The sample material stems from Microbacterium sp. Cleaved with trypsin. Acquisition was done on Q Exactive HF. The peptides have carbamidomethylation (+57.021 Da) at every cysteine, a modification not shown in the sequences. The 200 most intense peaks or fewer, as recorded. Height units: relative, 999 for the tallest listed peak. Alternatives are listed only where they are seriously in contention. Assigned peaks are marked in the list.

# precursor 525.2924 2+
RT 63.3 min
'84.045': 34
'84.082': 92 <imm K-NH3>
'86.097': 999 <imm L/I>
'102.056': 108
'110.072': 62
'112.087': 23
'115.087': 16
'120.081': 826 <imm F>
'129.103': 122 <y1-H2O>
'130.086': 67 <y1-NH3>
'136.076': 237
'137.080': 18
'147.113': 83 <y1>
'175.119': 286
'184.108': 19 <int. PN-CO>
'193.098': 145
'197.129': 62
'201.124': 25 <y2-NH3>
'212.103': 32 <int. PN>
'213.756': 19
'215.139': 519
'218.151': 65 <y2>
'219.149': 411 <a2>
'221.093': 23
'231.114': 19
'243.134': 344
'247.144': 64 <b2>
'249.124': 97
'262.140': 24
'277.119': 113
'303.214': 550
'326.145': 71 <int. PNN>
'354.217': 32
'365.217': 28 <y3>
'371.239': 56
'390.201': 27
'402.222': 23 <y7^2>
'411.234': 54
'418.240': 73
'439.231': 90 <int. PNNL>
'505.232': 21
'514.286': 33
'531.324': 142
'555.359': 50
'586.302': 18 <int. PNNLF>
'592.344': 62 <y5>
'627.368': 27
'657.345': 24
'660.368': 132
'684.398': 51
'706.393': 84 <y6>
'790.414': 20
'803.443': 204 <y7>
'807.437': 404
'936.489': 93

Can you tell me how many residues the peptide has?
9 residues long.

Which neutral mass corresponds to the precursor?
Computed: 1048.570 Da. Method: (m/z − 1.00728) × 2.

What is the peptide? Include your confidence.
VFPNNLFAK
Confidence: high, 99%

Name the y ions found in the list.
y1, y2, y3, y5, y6 and y7.

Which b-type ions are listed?
b2.

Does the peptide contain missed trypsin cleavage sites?
The peptide contains none.